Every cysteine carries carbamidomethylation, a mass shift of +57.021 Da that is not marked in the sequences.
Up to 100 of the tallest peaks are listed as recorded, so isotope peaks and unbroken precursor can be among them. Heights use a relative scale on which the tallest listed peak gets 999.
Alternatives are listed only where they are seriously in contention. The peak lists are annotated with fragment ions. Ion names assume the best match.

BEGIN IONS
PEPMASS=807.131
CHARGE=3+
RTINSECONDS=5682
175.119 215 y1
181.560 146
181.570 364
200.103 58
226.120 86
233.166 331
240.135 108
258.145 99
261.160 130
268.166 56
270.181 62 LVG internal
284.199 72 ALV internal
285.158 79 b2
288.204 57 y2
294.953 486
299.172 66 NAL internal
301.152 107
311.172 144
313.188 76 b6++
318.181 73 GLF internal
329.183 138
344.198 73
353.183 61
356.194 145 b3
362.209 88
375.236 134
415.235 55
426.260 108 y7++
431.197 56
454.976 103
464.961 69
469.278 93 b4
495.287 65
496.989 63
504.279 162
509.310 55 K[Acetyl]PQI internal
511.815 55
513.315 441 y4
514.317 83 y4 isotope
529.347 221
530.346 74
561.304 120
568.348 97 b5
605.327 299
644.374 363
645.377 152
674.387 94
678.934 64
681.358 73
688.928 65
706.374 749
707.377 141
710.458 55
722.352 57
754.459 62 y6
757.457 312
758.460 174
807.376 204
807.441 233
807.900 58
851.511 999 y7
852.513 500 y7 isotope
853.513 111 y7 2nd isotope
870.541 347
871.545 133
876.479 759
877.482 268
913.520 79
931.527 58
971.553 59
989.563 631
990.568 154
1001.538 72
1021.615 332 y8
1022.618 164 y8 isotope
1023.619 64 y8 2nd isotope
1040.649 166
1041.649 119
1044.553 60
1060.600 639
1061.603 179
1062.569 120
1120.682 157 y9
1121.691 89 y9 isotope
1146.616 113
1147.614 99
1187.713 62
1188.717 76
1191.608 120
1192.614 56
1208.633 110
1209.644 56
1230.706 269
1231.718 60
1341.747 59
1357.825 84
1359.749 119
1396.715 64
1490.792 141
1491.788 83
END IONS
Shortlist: {"K[Acetyl]NALVGLFDEK[Acetyl]VK[Acetyl]PQIPQLR": "90%"}
Modified residues: acetylation on K1, acetylation on K11 and acetylation on K13
Formula: C111H183N29O31
Calculated mass: 2418.3635 Da
Intensity explained: 26%
Protein's organism: Saccharomyces cerevisiae
Precursor neutral mass: 2418.371 Da
Order not fixed by the main ion series: K1-N2, L7-K11, Q15-I16, P17-Q18

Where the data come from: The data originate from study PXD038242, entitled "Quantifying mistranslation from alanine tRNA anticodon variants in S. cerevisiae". The sample analysed here came from Saccharomyces cerevisiae. The peptides come from proteins digested with trypsin. For these measurements the instrument was Orbitrap Eclipse and fragmentation was done by HCD.